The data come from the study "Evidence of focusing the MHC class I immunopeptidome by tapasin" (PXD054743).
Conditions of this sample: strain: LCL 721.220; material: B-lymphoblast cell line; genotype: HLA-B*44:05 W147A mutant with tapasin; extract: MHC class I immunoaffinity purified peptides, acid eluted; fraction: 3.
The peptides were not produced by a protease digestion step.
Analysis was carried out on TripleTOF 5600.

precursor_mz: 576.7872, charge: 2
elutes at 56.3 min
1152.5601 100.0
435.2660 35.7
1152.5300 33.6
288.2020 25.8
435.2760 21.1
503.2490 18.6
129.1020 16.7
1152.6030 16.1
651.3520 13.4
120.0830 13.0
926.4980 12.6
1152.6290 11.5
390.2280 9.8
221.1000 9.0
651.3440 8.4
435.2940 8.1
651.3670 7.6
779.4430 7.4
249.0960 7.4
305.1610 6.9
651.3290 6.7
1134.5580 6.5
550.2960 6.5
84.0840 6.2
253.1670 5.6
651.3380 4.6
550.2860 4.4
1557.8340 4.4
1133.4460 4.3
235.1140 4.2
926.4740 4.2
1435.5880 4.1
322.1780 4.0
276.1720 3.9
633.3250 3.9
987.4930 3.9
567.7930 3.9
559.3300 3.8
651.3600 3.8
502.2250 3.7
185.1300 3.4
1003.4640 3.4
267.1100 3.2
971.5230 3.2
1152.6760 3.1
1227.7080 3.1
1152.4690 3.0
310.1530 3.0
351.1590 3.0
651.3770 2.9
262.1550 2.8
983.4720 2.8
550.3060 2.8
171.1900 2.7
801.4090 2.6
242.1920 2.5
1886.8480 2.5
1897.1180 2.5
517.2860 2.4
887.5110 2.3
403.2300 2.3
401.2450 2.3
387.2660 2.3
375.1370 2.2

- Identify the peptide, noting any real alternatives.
  #1 (-17.03)-QDFKTDLRF - very strong, 99%

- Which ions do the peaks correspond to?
  322.1780 is y2; 435.2760 is y3; 550.2960 is y4; 651.3440 is y5; 779.4430 is y6; 390.2280 is y6^2; 926.4980 is y7; 502.2250 is b4; 987.4930 is b8; 305.1610 is y2-NH3; 633.3250 is y5-H2O; 567.7930 is parent-H2O^2; 1152.5601 is parent; 120.0830 is F immonium

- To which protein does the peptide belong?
  Histone H3.3 (H3-3A, P84243), residues 77 to 85; the same sequence is also encoded elsewhere (other genes: 3).